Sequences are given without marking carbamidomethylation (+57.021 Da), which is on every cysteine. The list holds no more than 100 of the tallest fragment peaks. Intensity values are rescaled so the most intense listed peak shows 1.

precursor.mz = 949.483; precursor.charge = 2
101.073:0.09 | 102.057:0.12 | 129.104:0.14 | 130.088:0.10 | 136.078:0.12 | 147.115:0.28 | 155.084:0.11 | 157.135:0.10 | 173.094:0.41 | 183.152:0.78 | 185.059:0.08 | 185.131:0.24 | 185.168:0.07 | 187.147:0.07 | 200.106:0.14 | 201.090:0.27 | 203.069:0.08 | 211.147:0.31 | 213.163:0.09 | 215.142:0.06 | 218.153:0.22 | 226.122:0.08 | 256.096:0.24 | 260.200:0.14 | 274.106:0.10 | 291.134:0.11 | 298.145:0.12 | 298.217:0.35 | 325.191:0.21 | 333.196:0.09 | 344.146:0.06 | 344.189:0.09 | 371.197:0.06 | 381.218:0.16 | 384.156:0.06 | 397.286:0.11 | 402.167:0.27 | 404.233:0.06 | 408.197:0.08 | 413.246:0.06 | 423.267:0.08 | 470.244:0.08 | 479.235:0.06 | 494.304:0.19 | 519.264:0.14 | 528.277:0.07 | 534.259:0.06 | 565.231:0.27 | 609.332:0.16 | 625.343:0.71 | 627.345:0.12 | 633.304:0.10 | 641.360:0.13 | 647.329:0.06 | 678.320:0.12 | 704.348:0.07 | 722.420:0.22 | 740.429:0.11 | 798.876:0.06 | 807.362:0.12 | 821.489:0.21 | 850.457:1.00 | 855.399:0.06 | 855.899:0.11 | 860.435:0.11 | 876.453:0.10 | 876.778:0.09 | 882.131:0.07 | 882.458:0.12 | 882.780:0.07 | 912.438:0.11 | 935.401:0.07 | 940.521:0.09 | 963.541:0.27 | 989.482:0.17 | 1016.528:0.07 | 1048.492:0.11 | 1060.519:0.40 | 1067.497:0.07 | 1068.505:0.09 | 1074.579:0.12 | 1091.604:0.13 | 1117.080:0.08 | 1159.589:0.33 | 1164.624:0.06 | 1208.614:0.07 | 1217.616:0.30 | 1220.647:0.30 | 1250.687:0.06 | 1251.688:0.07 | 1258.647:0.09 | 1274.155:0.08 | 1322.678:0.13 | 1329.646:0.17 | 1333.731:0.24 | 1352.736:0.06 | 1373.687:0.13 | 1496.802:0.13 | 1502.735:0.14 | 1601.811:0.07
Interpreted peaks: {"147.115": "y1 +K", "218.153": "y2 +A", "381.218": "y3 +Y", "625.343": "y5 +PF", "850.457": "y7 +PQ", "963.541": "y8 +L", "1091.604": "y9 +Q", "1220.647": "y10 +E", "1333.731": "y11 +L", "1496.802": "y12 +Y", "203.069": "b2 +DS", "274.106": "b3 +A", "402.167": "b4 +Q", "565.231": "b5 +Y", "678.320": "b6 +L", "807.362": "b7 +E", "129.104": "y1-H2O", "130.088": "y1-NH3", "1074.579": "y9-NH3", "185.059": "b2-H2O", "256.096": "b3-H2O", "384.156": "b4-H2O", "371.197": "int LEQ", "408.197": "int PFY", "470.244": "int PQPF", "479.235": "int PFYA", "534.259": "int QYLE", "704.348": "int PQPFYA", "101.073": "Imm-Q", "102.057": "Imm-E", "136.078": "Imm-Y"}
Matches: {"DSAQYLEQLPQPFYAK": "99%"}
PTMs: none | Calculated mass: 1896.9258 Da | Share of listed intensity explained: 38% | Measured neutral mass: 1896.951 Da | Order not shown by the fragments: D1-S2, P10-Q11, P12-F13

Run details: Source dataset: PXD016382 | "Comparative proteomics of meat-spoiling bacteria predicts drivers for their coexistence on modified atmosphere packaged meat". Sample details: material: bacterial cells; medium: meat simulation medium; time: exponential growth phase. Digestion: trypsin. Setup: Q Exactive HF-X, HCD.